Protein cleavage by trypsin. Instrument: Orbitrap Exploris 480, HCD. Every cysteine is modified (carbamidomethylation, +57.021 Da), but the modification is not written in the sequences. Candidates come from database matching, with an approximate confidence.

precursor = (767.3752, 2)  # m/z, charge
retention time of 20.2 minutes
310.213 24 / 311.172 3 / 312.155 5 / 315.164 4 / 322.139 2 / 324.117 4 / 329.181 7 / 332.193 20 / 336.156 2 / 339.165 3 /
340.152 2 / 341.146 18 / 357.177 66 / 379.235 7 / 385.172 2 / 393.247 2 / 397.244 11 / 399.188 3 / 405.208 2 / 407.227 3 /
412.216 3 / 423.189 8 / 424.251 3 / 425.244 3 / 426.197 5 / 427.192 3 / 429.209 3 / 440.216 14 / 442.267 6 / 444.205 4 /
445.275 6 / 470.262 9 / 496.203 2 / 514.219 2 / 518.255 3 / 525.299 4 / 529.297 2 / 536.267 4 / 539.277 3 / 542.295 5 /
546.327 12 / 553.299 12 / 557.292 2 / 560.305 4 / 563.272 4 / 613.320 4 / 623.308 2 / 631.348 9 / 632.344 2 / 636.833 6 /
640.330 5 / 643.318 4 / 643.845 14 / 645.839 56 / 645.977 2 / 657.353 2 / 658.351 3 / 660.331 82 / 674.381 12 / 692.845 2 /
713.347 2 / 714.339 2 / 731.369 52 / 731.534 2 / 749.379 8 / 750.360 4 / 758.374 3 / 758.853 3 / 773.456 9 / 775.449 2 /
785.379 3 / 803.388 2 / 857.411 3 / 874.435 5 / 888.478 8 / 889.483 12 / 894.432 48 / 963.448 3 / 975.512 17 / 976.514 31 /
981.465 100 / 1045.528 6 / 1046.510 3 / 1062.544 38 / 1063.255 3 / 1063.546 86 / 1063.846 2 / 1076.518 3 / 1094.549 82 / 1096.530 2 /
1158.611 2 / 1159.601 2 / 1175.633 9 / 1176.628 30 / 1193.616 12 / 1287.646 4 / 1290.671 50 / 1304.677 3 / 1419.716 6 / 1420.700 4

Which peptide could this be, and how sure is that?
NEPVLSYAPGTTER
Match confidence: 0.90

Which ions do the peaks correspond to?
981.47	y9
1094.55	y10
660.33	y6
645.84	y12++
731.37	y7
1290.67	y12
894.43	y8
310.21	int. PVL
341.15	b3
440.22	b4
553.30	b5
1193.62	y11
397.24	int. PVLS
631.35	int. PVLSYA
423.19	b4-NH3
1419.72	y13
636.83	y12-H2O++
874.44	b8
640.33	b6
560.31	int. PVLSY
536.27	b5-NH3
324.12	b3-NH3
758.37	parent-H2O++
785.38	b7-H2O
857.41	b8-NH3
963.45	y9-H2O
322.14	int. SYA
623.31	b6-NH3
803.39	b7
714.34	y7-NH3
405.21	y3
Probable co-eluting peptide: IDQLSSDVQTLNAK (2+), giving y3 332.19, b3 357.18, y4 445.28, b4 470.26, y5 546.33, b5 557.29, y6 674.38, y7 773.46, y8 888.48, y9 975.51, y10 1062.54, y11 1175.63